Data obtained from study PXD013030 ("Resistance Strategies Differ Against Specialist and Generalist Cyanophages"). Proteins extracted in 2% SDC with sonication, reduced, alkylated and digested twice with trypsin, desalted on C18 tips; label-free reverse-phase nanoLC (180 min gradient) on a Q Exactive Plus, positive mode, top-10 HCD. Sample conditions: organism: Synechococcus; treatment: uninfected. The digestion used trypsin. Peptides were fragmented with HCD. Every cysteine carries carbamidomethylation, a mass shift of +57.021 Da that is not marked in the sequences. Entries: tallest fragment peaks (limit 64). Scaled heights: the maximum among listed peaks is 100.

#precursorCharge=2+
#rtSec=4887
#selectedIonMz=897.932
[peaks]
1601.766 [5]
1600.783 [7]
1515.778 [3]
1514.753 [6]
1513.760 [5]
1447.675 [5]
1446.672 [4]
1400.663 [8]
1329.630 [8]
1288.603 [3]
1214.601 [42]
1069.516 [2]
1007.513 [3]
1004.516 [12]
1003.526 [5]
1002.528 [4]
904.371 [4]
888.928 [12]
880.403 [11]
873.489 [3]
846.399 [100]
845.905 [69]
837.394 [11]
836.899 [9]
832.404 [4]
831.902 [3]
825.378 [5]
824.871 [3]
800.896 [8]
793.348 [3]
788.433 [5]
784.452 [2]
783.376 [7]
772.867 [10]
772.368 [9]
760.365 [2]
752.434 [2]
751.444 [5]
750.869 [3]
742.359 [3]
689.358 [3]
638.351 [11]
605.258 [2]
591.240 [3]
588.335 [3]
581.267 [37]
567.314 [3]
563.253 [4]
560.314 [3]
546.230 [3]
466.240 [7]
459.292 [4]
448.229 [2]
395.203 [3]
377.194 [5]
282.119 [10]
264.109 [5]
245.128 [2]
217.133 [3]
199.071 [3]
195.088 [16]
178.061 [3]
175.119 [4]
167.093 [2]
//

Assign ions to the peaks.
* 873.489 = y7
* 1002.528 = y8
* 1214.601 = y10
* 1329.630 = y11
* 1400.663 = y12
* 1513.760 = y13
* 1600.783 = y14
* 800.896 = y14²⁺
* 195.088 = b2
* 282.119 = b3
* 395.203 = b4
* 466.240 = b5
* 581.267 = b6
* 793.348 = b8
* 760.365 = b14²⁺
* 264.109 = b3-H2O
* 377.194 = b4-H2O
* 448.229 = b5-H2O
* 563.253 = b6-H2O
* 904.371 = b9-H2O
* 167.093 = a2
* 888.928 = parent-H2O²⁺
* 1003.526 = y8 isotope
* 1514.753 = y13 isotope

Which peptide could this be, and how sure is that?
GHSLADPDELRAEQEK (prob. 98%)